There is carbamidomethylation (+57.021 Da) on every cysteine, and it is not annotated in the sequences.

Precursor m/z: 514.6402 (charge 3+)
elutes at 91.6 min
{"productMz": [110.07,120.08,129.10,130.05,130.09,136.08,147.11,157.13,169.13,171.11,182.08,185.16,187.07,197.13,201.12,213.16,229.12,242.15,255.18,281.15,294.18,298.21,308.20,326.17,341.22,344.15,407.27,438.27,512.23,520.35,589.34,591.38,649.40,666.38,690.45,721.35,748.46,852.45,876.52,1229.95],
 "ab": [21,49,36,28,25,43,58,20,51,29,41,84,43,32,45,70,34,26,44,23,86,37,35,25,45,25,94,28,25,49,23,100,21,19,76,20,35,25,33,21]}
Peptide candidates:
1. VLQPVEGEVAILFK [almost certain, 99%]
Elemental formula: C73H120N16O20
Calculated monoisotopic mass: 1540.8865 Da
Error: +8.0 ppm
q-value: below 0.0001
Protein match: CD166 antigen (Alcam, Q61490)
Protein's organism: Mus musculus
Observed mass: 1540.899 Da
Order taken from the database: V1-L2, V5-E6, G7-E8
Assigned peaks:
120.08 → imm. F
129.10 → y1-H2O
130.09 → y1-NH3
147.11 → y1
169.13 → int PV-CO
171.11 → int VA
185.16 → a2
187.07 → int EG
197.13 → int PV
201.12 → int VE-CO
213.16 → b2
229.12 → int VE
242.15 → int LQ
294.18 → y2
298.21 → int AIL
326.17 → int PVE
341.22 → b3
407.27 → y3
438.27 → b4
512.23 → int PVEGE
520.35 → y4
591.38 → y5
666.38 → b6
690.45 → y6
852.45 → b8
876.52 → y8

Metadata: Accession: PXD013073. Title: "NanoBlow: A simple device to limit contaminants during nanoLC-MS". Material from Mus musculus was analysed. Recorded for this sample: material: brain tryptic digest; dose: 100 ng peptide injected. Digest: trypsin. The fragmentation method was HCD, and the measurements were made on Q Exactive.